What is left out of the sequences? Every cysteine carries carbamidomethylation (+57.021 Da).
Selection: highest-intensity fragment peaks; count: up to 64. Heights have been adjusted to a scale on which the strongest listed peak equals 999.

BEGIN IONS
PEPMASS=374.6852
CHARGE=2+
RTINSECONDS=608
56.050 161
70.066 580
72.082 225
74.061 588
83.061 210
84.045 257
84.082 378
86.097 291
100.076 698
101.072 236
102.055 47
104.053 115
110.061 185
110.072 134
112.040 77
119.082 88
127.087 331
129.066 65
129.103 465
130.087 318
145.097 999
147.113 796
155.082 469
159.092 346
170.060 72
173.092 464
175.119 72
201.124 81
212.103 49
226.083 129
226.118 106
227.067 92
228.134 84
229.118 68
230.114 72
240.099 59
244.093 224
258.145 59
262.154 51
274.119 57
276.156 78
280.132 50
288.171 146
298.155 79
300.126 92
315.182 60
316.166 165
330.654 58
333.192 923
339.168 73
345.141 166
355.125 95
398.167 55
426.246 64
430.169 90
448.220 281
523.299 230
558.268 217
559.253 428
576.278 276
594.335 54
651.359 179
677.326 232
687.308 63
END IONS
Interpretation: ATGDAWK [45%]; or ATGDWAK [30%]
The peaks leave doubt about the order of one residue pair.
Peaks accounted for, assuming the first: imm(T) (74.06), imm(K-NH3) (84.08), y1-H2O+ (129.10), y1-NH3+ (130.09), a2+ (145.10), y1+ (147.11), b2-H2O+ (155.08), imm(W) (159.09), b2+ (173.09), b3-H2O+ (212.10), b3+ (230.11), int GDA (244.09), y5-NH3++ (280.13), y2-H2O+ (315.18), y2-NH3+ (316.17), y6-NH3++ (330.65), y2+ (333.19), y6++ (339.17), b4+ (345.14), b5-H2O+ (398.17), y5-H2O+ (558.27), y5-NH3+ (559.25), y5+ (576.28), y6+ (677.33)

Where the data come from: The digestion used trypsin. Fragmentation type: HCD.